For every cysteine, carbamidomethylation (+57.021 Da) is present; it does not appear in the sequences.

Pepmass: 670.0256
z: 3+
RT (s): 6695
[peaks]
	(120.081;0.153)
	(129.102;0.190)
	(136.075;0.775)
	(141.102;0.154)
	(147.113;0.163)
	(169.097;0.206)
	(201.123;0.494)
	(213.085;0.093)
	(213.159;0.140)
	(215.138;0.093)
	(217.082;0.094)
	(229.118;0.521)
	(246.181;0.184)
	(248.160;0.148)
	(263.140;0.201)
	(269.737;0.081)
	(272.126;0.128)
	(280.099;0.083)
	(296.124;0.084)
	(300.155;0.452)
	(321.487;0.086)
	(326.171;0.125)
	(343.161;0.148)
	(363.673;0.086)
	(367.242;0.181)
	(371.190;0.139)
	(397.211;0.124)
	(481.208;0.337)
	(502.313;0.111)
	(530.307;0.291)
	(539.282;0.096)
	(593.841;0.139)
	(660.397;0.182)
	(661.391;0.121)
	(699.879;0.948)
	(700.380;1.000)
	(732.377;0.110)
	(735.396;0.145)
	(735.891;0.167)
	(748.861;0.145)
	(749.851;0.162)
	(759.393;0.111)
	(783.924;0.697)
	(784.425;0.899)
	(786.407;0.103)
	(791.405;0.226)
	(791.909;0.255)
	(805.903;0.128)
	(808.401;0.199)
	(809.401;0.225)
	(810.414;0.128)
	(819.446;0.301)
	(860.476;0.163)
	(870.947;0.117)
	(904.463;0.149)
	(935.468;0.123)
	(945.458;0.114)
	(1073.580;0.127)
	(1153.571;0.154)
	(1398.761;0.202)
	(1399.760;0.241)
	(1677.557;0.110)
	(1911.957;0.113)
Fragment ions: 147.11 y1+ +K | 246.18 y2+ +V | 732.38 y6+ | 860.48 y7+ +K | 1073.58 y9+ +NV | 593.84 y10++ +I | 1398.76 y12+ +PD | 699.88 y12++ | 735.40 y13++ +A | 783.92 y14++ +P | 819.45 y15++ +A | 229.12 b2+ +VE | 300.16 b3+ +A | 371.19 b4+ +A | 539.28 b6+ +AP | 935.47 b10+ | 129.10 y1-H2O+ | 201.12 a2+ | 272.13 int(EAA) | 326.17 int(PDI) | 343.16 int(DIN) | 397.21 int(APDI) | 700.38 y12++ M+1 | 784.43 y14++ M+1 | 1399.76 y12+ M+1
Match: VEAAAPAPDINVKEEVEVK
Est. probability: 99%
Elemental formula: C88H146N22O31; Calculated monoisotopic mass: 2007.0524 Da; Precursor mass error: +1.3 ppm; Bonds covered: 12 of 18
Probably mixed in: RPIYYDEGTRPM[Oxidation]LYDEGLEITK [z=4] - 248.16 y2+ | 367.24 b3+ | 530.31 b4+ | 660.40 y6+ | 808.40 b6+ | 904.46 y8+

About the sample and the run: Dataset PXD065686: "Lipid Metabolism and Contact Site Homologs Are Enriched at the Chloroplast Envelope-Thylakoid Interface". The sample under study is from Lathyrus oleraceus. Conditions of this sample: material: chloroplast membrane fraction; extract: sucrose gradient membrane fraction, in-gel tryptic digest. Protease: trypsin. Spectra from Orbitrap Eclipse.